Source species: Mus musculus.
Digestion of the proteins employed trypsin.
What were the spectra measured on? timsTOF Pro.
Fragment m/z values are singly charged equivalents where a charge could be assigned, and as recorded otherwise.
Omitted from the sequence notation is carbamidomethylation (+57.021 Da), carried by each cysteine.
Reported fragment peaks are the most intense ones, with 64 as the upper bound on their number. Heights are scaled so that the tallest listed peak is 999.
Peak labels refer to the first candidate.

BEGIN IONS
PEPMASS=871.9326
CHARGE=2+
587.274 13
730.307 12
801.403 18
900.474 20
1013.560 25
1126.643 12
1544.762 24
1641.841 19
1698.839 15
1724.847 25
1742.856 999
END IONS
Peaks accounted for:
y5: 587.274
y6 +K(hib): 801.403
y7 +V: 900.474
y8 +L: 1013.560
y9 +I: 1126.643
y12 +CEE: 1544.762
b6: 730.307
precursor: 1742.856
Leading candidate: TPCEEILVK(hib)HMGSR (about even, 40%)